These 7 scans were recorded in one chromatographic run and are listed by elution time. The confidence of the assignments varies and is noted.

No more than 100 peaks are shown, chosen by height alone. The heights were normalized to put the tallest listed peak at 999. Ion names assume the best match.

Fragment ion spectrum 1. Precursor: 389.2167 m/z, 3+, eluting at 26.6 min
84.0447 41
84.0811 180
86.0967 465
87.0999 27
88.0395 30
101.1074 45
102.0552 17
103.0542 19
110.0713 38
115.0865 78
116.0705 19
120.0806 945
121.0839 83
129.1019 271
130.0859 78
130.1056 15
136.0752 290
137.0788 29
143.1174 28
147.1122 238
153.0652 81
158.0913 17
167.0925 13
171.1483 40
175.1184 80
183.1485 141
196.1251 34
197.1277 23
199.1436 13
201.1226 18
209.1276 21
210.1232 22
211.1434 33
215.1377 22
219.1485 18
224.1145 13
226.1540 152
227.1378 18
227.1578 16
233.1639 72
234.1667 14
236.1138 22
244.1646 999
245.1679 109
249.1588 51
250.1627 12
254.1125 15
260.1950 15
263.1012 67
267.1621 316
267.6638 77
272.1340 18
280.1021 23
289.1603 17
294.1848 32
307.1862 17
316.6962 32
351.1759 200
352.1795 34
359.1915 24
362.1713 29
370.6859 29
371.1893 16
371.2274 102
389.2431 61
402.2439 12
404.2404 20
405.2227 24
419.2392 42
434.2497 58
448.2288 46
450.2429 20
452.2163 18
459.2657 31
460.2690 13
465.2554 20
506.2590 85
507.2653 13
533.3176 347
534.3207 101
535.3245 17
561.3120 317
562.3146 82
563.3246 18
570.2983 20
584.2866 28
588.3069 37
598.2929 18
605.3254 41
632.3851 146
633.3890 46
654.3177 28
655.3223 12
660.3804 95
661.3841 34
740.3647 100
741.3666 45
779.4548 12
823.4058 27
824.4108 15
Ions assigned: {"147.1122": "y1", "244.1646": "y2", "359.1915": "y3", "506.2590": "y4", "605.3254": "y5", "561.3120": "b5", "660.3804": "b6", "129.1019": "y1-H2O", "130.0859": "y1-NH3", "226.1540": "y2-H2O", "227.1378": "y2-NH3", "210.1232": "b2-H2O", "533.3176": "a5", "632.3851": "a6", "171.1483": "int VV-CO", "197.1277": "int PV", "199.1436": "int VV", "263.1012": "int FD", "362.1713": "int VFD", "84.0447": "Q-NH3 immonium", "84.0811": "K-NH3 immonium", "88.0395": "D immonium", "101.1074": "K immonium", "110.0713": "H immonium", "120.0806": "F immonium", "121.0839": "F immonium isotope", "130.1056": "y1-H2O isotope", "227.1578": "y2-H2O isotope", "245.1679": "y2 isotope", "507.2653": "y4 isotope", "534.3207": "a5 isotope", "535.3245": "a5 2nd isotope", "562.3146": "b5 isotope", "633.3890": "a6 isotope", "661.3841": "b6 isotope"}
Candidate: QVHPVVFDPK, probability 99%
Matched intensity: 59%

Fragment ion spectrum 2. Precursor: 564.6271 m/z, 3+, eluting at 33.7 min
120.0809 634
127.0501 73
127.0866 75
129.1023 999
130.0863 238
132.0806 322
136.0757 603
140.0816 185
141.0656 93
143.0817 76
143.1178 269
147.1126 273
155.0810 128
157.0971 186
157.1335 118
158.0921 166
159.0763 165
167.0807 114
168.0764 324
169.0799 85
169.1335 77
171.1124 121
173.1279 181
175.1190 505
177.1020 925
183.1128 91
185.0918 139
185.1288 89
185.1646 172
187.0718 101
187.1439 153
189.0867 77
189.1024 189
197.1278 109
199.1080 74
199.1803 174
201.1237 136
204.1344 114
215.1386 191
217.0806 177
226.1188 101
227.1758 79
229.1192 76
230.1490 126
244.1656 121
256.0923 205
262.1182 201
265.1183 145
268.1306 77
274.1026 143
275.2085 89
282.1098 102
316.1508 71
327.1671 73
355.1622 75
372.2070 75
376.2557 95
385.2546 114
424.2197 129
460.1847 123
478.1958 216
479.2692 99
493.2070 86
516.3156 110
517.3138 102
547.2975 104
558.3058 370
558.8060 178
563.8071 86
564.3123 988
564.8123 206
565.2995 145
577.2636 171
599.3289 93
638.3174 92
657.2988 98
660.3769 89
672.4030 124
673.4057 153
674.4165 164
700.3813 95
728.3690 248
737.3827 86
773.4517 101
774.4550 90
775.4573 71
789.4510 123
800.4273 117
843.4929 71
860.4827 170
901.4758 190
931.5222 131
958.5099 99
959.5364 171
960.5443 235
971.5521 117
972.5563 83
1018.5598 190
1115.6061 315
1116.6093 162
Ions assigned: {"147.1126": "y1", "275.2085": "y2", "376.2557": "y3", "674.4165": "y6", "789.4510": "y7", "860.4827": "y8", "931.5222": "y9", "1018.5598": "y10", "1115.6061": "y11", "558.3058": "y11^2", "262.1182": "b2", "478.1958": "b4", "577.2636": "b5", "129.1023": "y1-H2O", "130.0863": "y1-NH3", "599.3289": "y12-NH3^2", "460.1847": "b4-H2O", "177.1020": "a1", "256.0923": "int GSE-H2O", "274.1026": "int GSE", "316.1508": "int SEV", "327.1671": "int PSAA", "120.0809": "F immonium", "558.8060": "y11^2 isotope", "1116.6093": "y11 isotope"}
Candidate: (cam)-FGSEVPSAADNALTKK, probability 65%

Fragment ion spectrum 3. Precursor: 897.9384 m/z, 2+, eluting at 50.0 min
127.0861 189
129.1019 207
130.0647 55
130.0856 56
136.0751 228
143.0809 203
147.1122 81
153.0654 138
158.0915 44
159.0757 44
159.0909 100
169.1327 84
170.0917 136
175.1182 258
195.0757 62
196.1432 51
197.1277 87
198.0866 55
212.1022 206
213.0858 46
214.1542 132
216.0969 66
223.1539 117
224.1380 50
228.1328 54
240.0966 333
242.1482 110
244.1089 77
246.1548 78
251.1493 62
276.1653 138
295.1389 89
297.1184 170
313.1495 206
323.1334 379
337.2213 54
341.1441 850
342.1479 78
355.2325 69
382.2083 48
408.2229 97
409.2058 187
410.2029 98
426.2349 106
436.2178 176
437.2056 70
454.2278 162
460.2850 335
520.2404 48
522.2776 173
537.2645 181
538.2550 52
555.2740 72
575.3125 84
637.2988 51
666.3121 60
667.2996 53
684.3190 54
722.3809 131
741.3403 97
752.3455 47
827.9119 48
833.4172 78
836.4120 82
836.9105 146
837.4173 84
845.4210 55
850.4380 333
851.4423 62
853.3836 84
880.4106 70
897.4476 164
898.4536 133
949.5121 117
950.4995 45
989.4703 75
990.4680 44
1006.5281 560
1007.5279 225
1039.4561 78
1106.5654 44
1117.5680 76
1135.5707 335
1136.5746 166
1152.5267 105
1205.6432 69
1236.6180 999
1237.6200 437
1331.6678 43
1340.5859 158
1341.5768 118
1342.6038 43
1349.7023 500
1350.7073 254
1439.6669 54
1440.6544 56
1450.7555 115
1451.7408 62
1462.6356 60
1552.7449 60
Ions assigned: {"175.1182": "y1", "276.1653": "y2", "989.4703": "y9", "1152.5267": "y10", "1340.5859": "y12", "1439.6669": "y13", "1552.7449": "y14", "833.4172": "y15^2", "242.1482": "b2", "355.2325": "b3", "158.0915": "y1-NH3", "224.1380": "b2-H2O", "337.2213": "b3-H2O", "845.4210": "b8-NH3", "214.1542": "a2", "897.4476": "parent^2", "136.0751": "Y immonium", "990.4680": "y9 isotope"}
Candidate: QILVGMYGEQVANDTR picked at isotope +1, probability 70%

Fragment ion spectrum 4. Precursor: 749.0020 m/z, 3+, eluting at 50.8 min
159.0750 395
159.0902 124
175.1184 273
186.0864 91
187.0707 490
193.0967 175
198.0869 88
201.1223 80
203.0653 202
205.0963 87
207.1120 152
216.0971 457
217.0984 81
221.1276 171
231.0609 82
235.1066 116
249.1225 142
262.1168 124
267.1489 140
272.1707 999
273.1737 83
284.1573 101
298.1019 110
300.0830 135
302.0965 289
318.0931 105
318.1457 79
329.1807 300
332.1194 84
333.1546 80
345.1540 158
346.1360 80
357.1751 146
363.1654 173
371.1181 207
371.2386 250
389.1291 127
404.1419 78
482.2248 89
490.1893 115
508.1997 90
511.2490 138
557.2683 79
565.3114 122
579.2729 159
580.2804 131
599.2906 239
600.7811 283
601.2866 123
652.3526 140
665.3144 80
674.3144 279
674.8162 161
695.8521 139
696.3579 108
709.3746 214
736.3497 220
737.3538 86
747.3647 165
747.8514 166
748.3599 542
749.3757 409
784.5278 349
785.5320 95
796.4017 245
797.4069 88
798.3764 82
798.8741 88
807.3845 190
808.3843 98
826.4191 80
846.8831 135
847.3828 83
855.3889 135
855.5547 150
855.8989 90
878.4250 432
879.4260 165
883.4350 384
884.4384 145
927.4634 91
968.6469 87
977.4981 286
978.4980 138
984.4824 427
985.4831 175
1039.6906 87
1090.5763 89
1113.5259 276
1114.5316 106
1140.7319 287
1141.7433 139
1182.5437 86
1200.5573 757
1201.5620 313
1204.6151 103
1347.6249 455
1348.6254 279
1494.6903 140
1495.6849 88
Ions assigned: {"175.1184": "y1", "272.1707": "y2", "371.2386": "y3", "652.3526": "y5", "709.3746": "y6", "796.4017": "y7", "883.4350": "y8", "984.4824": "y9", "1113.5259": "y10", "557.2683": "y10^2", "1200.5573": "y11", "600.7811": "y11^2", "1347.6249": "y12", "674.3144": "y12^2", "1494.6903": "y13", "798.3764": "y14^2", "855.3889": "y15^2", "187.0707": "b2", "302.0965": "b3", "389.1291": "b4", "1182.5437": "y11-H2O", "665.3144": "y12-H2O^2", "846.8831": "y15-NH3^2", "371.1181": "b4-H2O", "159.0750": "a2", "198.0869": "int NT-H2O", "203.0653": "int DS", "207.1120": "int SF-CO", "216.0971": "int NT", "217.0984": "int SF-H2O", "221.1276": "int TF-CO", "231.0609": "int DD", "235.1066": "int SF", "249.1225": "int TF", "262.1168": "int FN", "300.0830": "int DDS-H2O", "318.0931": "int DDS", "345.1540": "int FNT-H2O", "363.1654": "int FNT", "273.1737": "y2 isotope", "601.2866": "y11^2 isotope", "674.8162": "y12^2 isotope", "797.4069": "y7 isotope", "798.8741": "y14^2 isotope", "847.3828": "y15-NH3^2 isotope", "884.4384": "y8 isotope", "985.4831": "y9 isotope", "1114.5316": "y10 isotope", "1201.5620": "y11 isotope", "1348.6254": "y12 isotope", "1495.6849": "y13 isotope"}
Candidate: ADDSFNTFFSETSSGSH(cam)VPR, probability 75%

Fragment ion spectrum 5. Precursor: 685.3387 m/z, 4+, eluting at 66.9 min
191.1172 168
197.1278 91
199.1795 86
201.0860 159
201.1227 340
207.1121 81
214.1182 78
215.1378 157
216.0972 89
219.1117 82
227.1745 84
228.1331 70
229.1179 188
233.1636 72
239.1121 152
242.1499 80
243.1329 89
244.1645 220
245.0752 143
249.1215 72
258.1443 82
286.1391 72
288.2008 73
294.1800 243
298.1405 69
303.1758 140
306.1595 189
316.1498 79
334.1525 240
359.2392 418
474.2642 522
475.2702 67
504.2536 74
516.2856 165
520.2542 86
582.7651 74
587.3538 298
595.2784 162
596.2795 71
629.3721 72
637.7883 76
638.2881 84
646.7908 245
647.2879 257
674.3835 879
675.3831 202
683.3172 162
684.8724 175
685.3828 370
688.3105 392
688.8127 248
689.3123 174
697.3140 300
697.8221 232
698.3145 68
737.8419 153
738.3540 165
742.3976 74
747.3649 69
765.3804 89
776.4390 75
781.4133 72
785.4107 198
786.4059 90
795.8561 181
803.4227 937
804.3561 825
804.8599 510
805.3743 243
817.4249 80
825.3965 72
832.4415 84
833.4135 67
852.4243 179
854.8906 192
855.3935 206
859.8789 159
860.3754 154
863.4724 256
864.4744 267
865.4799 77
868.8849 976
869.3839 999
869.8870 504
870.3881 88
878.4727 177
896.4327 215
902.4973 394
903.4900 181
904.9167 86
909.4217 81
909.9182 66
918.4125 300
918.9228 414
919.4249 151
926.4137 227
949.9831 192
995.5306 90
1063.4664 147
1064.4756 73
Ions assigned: {"288.2008": "y2", "359.2392": "y3", "474.2642": "y4", "587.3538": "y5", "294.1800": "y5^2", "674.3835": "y6", "803.4227": "y7", "902.4973": "y8", "520.2542": "b4", "683.3172": "b5", "926.4137": "b7", "1063.4664": "b8", "582.7651": "b9^2", "646.7908": "b10^2", "697.3140": "b11^2", "804.3561": "b13^2", "868.8849": "b14^2", "918.4125": "b15^2", "785.4107": "y7-H2O", "637.7883": "b10-H2O^2", "638.2881": "b10-NH3^2", "688.3105": "b11-H2O^2", "737.8419": "b12-H2O^2", "795.8561": "b13-NH3^2", "859.8789": "b14-H2O^2", "909.4217": "b15-H2O^2", "201.0860": "int EA", "201.1227": "int TV", "229.1179": "int EV", "239.1121": "int HT", "245.0752": "int DE", "298.1405": "int TVD-H2O", "316.1498": "int TVD", "475.2702": "y4 isotope", "647.2879": "b10^2 isotope", "675.3831": "y6 isotope", "688.8127": "b11-H2O^2 isotope", "689.3123": "b11-H2O^2 2nd isotope", "697.8221": "b11^2 isotope", "804.8599": "b13^2 isotope", "860.3754": "b14-H2O^2 isotope", "869.3839": "b14^2 isotope", "869.8870": "b14^2 2nd isotope", "870.3881": "b14^2 3rd isotope", "909.9182": "b15-H2O^2 isotope", "1064.4756": "b8 isotope"}
Candidate: RYEAYGWHTQTVDEVVESLDALR picked at isotope +1, probability 99%
Matched intensity: 64%

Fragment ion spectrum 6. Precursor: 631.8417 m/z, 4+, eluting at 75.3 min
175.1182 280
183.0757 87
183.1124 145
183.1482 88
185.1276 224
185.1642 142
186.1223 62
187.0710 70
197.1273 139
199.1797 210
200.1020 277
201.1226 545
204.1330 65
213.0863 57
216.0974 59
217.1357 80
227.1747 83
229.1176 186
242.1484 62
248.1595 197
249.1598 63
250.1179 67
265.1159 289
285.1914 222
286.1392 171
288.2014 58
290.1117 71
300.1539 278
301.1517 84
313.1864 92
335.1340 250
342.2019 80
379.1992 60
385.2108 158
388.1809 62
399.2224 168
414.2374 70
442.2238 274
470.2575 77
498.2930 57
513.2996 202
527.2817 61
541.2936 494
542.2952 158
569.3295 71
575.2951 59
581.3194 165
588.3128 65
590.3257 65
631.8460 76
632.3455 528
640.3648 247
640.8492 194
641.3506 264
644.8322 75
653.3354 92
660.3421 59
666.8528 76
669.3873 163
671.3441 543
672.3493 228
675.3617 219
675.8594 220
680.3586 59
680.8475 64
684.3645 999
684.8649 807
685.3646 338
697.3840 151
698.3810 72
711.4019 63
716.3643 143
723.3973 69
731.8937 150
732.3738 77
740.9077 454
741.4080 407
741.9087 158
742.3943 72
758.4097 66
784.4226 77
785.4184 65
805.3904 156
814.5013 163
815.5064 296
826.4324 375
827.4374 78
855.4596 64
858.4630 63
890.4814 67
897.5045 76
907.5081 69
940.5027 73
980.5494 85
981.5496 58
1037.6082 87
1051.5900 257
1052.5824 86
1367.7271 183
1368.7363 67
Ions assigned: -
Candidate: unidentified

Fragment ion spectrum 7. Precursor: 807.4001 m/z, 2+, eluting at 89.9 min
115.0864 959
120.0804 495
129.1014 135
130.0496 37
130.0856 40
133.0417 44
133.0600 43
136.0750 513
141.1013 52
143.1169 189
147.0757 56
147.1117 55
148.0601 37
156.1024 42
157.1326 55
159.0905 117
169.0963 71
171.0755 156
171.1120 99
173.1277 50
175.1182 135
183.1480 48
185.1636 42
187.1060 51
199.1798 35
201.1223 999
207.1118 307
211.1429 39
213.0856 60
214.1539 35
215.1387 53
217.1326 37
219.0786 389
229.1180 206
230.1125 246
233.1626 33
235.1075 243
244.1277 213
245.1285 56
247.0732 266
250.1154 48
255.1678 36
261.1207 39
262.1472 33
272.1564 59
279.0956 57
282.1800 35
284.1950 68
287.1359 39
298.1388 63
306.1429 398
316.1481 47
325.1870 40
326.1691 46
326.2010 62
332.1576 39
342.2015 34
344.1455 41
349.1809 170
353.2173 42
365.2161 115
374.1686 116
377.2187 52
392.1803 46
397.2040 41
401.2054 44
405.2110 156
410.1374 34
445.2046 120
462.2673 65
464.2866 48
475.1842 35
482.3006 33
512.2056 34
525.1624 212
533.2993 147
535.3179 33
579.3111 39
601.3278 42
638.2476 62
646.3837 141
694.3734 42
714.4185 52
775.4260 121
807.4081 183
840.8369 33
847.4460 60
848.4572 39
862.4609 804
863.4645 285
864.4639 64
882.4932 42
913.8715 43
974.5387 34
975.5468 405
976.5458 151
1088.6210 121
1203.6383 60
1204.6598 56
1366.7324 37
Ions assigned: {"175.1182": "y1", "262.1472": "y2", "349.1809": "y3", "462.2673": "y4", "533.2993": "y5", "646.3837": "y6", "775.4260": "y7", "862.4609": "y8", "975.5468": "y9", "1088.6210": "y10", "1203.6383": "y11", "1366.7324": "y12", "247.0732": "b2", "410.1374": "b3", "525.1624": "b4", "638.2476": "b5", "332.1576": "y3-NH3", "219.0786": "a2", "342.2015": "int DLI", "392.1803": "int YDL", "136.0750": "Y immonium", "863.4645": "y8 isotope", "864.4639": "y8 2nd isotope", "976.5458": "y9 isotope"}
Candidate: DMYDLISELAISSR picked at isotope +1, probability 99%
Matched intensity: 35%

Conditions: This one is from Phaeodactylum tricornutum. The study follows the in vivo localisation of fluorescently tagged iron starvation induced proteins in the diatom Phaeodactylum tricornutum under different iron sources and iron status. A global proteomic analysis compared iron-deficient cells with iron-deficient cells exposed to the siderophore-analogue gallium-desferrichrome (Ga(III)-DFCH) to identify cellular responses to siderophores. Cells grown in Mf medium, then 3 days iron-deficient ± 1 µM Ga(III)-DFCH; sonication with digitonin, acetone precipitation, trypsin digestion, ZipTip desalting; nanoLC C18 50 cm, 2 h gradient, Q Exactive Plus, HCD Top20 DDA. Conditions of this sample: material: cells. The proteins had been digested by trypsin. The instrument in this experiment was Q Exactive Plus.